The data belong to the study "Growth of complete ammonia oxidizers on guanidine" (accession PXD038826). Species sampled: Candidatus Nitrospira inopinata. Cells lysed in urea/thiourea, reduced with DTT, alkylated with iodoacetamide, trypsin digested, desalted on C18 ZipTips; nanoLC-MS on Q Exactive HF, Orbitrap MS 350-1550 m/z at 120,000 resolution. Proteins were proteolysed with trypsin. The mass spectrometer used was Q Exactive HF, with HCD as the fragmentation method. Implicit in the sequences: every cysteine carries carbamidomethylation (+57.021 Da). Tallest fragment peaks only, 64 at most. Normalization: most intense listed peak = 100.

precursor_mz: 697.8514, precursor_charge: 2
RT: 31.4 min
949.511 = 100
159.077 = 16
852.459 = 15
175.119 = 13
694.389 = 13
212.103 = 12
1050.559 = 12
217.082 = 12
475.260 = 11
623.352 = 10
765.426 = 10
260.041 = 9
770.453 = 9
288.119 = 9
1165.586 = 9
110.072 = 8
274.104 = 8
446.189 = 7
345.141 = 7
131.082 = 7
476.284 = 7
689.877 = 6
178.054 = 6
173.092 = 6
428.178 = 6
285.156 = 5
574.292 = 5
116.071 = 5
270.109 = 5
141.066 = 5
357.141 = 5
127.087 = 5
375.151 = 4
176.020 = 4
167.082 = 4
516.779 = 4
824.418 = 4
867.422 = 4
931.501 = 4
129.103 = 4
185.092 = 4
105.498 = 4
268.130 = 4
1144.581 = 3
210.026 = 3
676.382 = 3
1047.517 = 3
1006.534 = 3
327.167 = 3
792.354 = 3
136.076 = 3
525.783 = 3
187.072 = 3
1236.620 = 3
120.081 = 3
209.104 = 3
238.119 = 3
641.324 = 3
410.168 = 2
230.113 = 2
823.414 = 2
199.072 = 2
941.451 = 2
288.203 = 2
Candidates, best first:
1) ASADTPSAAFSTLR	almost certain
Chemical formula: C59H95N17O22; Bond coverage: 11 of 13; From protein: Uncharacterized protein (NITINOP_2019, A0A0S4KT89); Residues: 71-84; Measured neutral mass: 1393.688 Da; Stretches of unproven order: A1-S2, S11-T12
Fragment assignments: 175.119 = y1, 288.203 = y2, 476.284 = y4, 623.352 = y5, 694.389 = y6, 765.426 = y7, 852.459 = y8, 949.511 = y9, 475.260 = y9^2, 1050.559 = y10, 525.783 = y10^2, 1165.586 = y11, 1236.620 = y12, 159.077 = b2, 230.113 = b3, 345.141 = b4, 446.189 = b5, 676.382 = y6-H2O, 931.501 = y9-H2O, 516.779 = y10-H2O^2, 574.292 = y11-H2O^2, 141.066 = b2-H2O, 212.103 = b3-H2O, 428.178 = b5-H2O, 131.082 = a2, 167.082 = int. PS-H2O, 185.092 = int. PS, 187.072 = int. AD, 199.072 = int. DT-H2O, 217.082 = int. DT, 270.109 = int. ADT-H2O, 274.104 = int. SAD, 288.119 = int. ADT, 327.167 = int. PSAA, 375.151 = int. SADT, 120.081 = imm(F)